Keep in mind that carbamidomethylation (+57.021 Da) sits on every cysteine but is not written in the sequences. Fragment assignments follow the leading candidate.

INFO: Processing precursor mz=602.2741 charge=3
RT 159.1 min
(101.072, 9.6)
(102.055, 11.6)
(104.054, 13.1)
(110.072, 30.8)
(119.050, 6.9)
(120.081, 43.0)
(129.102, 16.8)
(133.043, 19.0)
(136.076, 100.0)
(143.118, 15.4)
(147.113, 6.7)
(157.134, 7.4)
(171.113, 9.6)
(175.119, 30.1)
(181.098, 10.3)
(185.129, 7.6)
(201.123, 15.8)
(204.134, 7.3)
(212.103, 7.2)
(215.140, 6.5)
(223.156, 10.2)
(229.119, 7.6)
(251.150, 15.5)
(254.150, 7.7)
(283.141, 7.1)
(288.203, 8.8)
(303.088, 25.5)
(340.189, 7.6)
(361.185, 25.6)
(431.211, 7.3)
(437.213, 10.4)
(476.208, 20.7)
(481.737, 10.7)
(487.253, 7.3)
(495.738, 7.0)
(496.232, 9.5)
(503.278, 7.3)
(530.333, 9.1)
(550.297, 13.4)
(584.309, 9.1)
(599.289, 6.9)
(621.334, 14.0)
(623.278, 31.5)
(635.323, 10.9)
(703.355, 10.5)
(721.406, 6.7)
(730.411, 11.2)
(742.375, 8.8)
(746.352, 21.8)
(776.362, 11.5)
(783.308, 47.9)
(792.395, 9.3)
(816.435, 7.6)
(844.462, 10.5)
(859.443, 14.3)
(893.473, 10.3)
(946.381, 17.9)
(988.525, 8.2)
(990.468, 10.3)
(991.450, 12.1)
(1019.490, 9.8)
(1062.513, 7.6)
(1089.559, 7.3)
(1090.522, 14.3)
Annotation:
y1	175.119
y3	361.185
y3^2	181.098
y4	476.208
y5	623.278
y6	783.308
y7	946.381
b4	487.253
b6	746.352
b7	859.443
int PLE	340.189
int PLEMQ	599.289
imm(Q)	101.072
imm(E)	102.055
imm(M)	104.054
imm(F)	120.081
imm(C(cam))	133.043
imm(Y)	136.076
Candidates:
1. FPLEMQIYCFDADR (confident, 99%)
Formula: C81H117N19O24S2
Monoisotopic mass: 1803.7960 Da
Mass error: +2.5 ppm
Cleavages seen: 8 of 13
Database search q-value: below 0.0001
From protein: Receptor-type tyrosine-protein phosphatase zeta (PTPRZ1, P23471)
Location: 149-162
Species: Homo sapiens
Precursor neutral mass: 1803.800 Da

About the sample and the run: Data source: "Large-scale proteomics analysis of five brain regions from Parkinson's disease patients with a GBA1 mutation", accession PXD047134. Sample: Homo sapiens. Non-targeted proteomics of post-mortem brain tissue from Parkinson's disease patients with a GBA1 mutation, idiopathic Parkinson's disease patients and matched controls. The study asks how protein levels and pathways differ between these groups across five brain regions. Experimental condition: material: brain tissue; clinical group: idiopathic Parkinson's disease. Digestion was done with trypsin. Peptides were fragmented with HCD and the spectra were recorded on Q Exactive HF.